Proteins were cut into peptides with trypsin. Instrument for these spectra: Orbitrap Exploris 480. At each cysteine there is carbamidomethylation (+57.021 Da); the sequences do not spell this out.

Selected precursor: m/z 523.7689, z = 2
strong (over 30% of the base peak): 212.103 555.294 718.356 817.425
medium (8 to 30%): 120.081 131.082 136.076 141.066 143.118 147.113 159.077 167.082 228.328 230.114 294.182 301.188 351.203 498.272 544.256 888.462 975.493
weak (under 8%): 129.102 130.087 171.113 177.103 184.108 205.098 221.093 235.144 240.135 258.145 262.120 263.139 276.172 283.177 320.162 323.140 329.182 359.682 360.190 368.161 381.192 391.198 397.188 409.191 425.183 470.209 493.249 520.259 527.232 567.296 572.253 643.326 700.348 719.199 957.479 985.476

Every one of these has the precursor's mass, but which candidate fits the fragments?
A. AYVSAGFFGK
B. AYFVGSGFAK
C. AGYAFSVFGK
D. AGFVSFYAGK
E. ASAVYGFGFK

Selected: E, ASAVYGFGFK.

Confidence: secure
What each peak is: immonium F (120.081); y1-H2O (129.102); y1-NH3 (130.087); a2 (131.082); immonium Y (136.076); b2-H2O (141.066); int. AV-CO (143.118); y1 (147.113); b2 (159.077); int. AV (171.113); int. GF-CO (177.103); int. GF (205.098); b3-H2O (212.103); int. YG (221.093); b3 (230.114); int. VY-CO (235.144); int. SAV-H2O (240.135); int. SAV (258.145); int. GFG (262.120); int. VY (263.139); y2-H2O (276.172); y2 (294.182); a4 (301.188); int. VYG (320.162); b4 (329.182); y3 (351.203); y6++ (359.682); int. YGF (368.161); int. AVYG (391.198); int. GFGF (409.191); int. YGFG (425.183); y4 (498.272); y5 (555.294); y6 (718.356); y7 (817.425); y8 (888.462); y9-H2O (957.479); y9 (975.493)